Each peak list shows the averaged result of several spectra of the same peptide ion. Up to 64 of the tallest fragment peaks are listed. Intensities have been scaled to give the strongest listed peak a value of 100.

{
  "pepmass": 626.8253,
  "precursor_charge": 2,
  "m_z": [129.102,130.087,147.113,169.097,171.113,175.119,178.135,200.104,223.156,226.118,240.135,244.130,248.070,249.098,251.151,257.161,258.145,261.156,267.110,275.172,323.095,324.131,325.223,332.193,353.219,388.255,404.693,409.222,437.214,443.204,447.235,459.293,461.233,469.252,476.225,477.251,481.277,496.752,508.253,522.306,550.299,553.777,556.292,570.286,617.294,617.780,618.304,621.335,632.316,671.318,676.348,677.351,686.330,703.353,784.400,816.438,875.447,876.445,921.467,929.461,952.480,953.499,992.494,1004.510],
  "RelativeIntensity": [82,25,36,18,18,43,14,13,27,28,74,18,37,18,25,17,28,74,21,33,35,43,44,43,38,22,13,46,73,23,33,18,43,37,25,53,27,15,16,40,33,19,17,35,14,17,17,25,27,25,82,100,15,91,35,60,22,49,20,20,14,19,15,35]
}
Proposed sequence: IGEHIAYHANK
Est. probability: 0.99
Close rivals: -
Modifications: none | Intensity explained: 50% | From protein: S-formylglutathione hydrolase FrmB (frmB, P51025) | Organism: Escherichia coli | Residues the ladder does not order: none
Ion assignments: y1 at 147.113 | y2 at 261.156 | y3 at 332.193 | y4 at 469.252 | y5 at 632.316 | y6 at 703.353 | y7 at 816.438 | y8 at 953.499 | y8++ at 477.251 | y10++ at 570.286 | b2 at 171.113 | b4 at 437.214 | b5 at 550.299 | b6 at 621.335 | b7 at 784.400 | b8 at 921.467 | b8++ at 461.233 | b9 at 992.494 | b9++ at 496.752 | b10++ at 553.777 | y1-H2O at 129.102 | y1-NH3 at 130.087 | y2-NH3 at 244.130 | y6-NH3 at 686.330 | a4 at 409.222 | a5 at 522.306 | internal GEH at 324.131 | internal AYHA at 443.204

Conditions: Sample organism: Escherichia coli. Note that fragmentation was by HCD.